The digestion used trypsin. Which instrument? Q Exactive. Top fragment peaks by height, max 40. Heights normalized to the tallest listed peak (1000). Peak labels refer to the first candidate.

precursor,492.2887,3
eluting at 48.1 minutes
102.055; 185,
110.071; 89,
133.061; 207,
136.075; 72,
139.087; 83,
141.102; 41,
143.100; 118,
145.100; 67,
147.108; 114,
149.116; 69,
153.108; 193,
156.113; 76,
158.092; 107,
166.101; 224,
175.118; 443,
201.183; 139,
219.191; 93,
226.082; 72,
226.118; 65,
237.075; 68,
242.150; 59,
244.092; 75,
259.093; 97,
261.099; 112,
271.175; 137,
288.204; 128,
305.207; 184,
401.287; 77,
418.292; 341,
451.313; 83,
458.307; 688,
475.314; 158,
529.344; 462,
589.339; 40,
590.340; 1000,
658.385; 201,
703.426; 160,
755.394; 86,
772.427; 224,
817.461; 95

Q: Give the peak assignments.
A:
b3	590.340
y4	458.307
y5	529.344
y1	175.118
b1	418.292
y7	772.427
y6	658.385
immonium E	102.055
b4	703.426
b2	475.314
y2-17	271.175
y2	288.204
y1-17	158.092
b5	817.461
y7-17	755.394
y3	401.287
int. NE	244.092
int. NE-18	226.082
int. AGI	242.150

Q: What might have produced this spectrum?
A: (+304.21)-LGDLNEAGILR
Certainty: 99%

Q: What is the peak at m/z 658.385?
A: The peak at m/z 658.385 is assigned to y6, which represents the last 6 residues (EAGILR), charge 1+.

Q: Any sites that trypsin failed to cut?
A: None.

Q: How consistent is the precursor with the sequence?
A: The mass error is -1.0 ppm, as the calculated m/z is 492.2892.

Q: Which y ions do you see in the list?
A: y1, y2, y3, y4, y5, y6 and y7.